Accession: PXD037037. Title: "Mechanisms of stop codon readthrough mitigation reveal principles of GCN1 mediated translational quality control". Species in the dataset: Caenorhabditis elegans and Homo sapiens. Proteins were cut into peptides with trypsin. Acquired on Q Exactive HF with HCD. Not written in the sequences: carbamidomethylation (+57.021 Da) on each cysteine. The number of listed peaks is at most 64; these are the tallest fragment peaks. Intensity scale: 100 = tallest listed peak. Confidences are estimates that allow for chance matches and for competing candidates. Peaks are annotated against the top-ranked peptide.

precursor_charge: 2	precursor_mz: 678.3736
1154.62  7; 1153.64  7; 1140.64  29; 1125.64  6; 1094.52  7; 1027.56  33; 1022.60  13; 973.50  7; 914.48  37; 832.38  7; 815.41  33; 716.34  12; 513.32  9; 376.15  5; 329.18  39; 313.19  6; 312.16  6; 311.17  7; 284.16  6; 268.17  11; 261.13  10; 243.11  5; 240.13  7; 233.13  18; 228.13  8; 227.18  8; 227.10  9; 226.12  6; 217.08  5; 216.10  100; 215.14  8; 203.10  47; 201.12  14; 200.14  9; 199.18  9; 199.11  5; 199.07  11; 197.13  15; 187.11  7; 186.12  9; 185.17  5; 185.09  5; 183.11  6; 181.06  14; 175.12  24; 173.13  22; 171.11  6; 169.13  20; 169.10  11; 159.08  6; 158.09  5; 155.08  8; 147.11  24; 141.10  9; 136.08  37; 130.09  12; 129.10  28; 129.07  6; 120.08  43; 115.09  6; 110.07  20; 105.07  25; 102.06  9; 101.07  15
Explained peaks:
y2 203.10
y6 716.34
y7 815.41
y8 914.48
y9 1027.56
y10 1140.64
b2 216.10
b3 329.18
b9 1022.60
b10 1153.64
y2-H2O 185.09
b2-NH3 199.07
b3-H2O 311.17
b3-NH3 312.16
a10 1125.64
imm(Q) 101.07
imm(E) 102.06
Assignment: SQLLVVRPEMPS 99%
Elemental formula: C59H102N16O18S | Mass error: +3.5 ppm | Cleavages seen: 7 of 11 | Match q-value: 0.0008 | Peptide ends: one end was not made by the enzyme